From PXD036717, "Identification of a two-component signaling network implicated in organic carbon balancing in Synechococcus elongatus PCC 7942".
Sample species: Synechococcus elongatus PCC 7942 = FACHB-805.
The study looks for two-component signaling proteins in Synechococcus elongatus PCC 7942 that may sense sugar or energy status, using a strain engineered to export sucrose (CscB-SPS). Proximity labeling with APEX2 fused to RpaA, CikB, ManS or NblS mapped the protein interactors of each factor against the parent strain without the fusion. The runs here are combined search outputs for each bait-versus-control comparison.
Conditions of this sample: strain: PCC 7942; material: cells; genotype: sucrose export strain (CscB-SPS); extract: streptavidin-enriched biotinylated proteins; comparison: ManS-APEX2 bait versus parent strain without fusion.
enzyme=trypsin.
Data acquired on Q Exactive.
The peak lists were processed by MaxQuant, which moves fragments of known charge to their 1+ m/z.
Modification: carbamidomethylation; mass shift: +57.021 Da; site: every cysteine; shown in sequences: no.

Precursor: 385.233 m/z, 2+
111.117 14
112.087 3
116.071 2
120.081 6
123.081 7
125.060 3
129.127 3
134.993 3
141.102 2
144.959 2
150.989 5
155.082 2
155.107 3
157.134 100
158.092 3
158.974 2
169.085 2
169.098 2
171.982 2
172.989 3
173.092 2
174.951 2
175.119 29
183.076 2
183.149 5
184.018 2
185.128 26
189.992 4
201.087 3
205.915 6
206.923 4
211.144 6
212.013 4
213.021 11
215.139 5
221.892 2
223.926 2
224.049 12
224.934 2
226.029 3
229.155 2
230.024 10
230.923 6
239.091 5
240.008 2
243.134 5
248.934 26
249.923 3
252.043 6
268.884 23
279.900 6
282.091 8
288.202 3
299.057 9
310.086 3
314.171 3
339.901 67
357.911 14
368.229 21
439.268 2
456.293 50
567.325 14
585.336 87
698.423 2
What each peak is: 112.09 is imm(R-NH3), 141.10 is int. AP-CO, 157.13 is a2, 158.09 is y1-NH3, 169.10 is int. AP, 173.09 is int. EA-CO, 175.12 is y1, 183.08 is int. EA-H2O, 183.15 is int. PL-CO, 185.13 is b2, 201.09 is int. EA, 211.14 is int. PL, 215.14 is int. LE-CO, 243.13 is int. LE, 288.20 is y2, 314.17 is b3, 368.23 is y3-NH3, 439.27 is y4-NH3, 456.29 is y4, 567.33 is y5-H2O, 585.34 is y5, 698.42 is y6
Candidates, best first:
#1 ALEAPLR (prob. 0.95)
Modified residues: none
Matched intensity: 55%
Bonds covered: 5 of 6
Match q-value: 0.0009
Organism: Synechococcus sp.
Measured neutral mass: 768.451 Da